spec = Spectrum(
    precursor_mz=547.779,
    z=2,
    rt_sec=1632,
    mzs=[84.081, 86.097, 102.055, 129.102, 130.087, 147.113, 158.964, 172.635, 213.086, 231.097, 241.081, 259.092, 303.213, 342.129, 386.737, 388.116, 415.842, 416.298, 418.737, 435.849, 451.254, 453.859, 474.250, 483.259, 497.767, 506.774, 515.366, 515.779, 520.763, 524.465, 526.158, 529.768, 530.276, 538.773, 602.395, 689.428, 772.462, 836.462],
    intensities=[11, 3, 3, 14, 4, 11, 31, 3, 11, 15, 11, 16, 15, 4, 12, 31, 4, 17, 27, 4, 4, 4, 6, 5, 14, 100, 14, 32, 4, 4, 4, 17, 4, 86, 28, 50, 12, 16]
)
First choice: EEM(+15.99)SSVLRK (confidence 99%)
Mods: oxidation on M3; Calculated mass: 1093.5438 Da; Precursor neutral mass: 1093.543 Da; Order taken from the database: none
Annotation: imm. K-NH3 (84.08), imm. L/I (86.10), a1 (102.06), y1-H2O (129.10), y1-NH3 (130.09), y1 (147.11), a2 (231.10), b2-H2O (241.08), b2 (259.09), y2 (303.21), b3-CH4SO (342.13), y7-CH4SO 2+ (386.74), b3-H2O (388.12), y3 (416.30), y7 2+ (418.74), y8-CH4SO 2+ (451.25), y8-H2O 2+ (474.25), y8 2+ (483.26), y4 (515.37), precursor-CH4SO 2+ (515.78), precursor-H2O 2+ (538.77), y5 (602.40), y6 (689.43), y7-CH4SO (772.46), y7 (836.46)

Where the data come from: organism=Arabidopsis thaliana. Sample conditions: material: seedling nuclei; time: 10 days old; genotype: DEK3 T313D-GFP (phospho-mimic); treatment: GFP immunoprecipitation; extract: anti-GFP pull-down of cross-linked nuclear extract. Protein cleavage by trypsin. MS2 spectra: HCD, acquired on Q Exactive.